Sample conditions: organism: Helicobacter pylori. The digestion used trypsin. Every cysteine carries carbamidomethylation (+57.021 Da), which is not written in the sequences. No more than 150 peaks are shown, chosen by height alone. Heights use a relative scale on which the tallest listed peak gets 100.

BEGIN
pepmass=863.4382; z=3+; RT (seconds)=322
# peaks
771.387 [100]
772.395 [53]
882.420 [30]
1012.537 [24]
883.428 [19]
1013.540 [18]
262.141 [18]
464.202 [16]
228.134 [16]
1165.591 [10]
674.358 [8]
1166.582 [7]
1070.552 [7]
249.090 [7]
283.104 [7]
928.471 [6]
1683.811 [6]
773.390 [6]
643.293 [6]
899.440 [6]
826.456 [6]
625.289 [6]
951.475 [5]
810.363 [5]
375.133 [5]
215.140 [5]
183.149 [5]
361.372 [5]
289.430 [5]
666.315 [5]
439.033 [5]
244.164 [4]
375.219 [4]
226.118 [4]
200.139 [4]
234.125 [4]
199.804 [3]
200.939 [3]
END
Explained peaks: 262.141 y2 +DK, 464.202 y4 +SD, 771.387 y7 +PPI, 899.440 y8 +Q, 1012.537 y9 +I, 228.134 b2 +IN, 882.420 y8-NH3, 666.315 b11-H2O^2, 200.139 a2, 215.140 int. TI, 226.118 int. QP, 375.133 int. MEN, 772.395 y7 iso1, 883.428 y8-NH3 iso1, 1013.540 y9 iso1
Sequence: INTQTIRDFMENIIQPPISDDK, 90%
Molecular formula: C112H182N30O38S
Calculated monoisotopic mass: 2587.2952 Da
Matched intensity: 71%
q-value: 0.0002
Protein's organism: Helicobacter pylori
Observed mass: 2587.293 Da
Residues the ladder does not order: I1-N2, T3-I13, P16-I18, S19-D20, D21-K22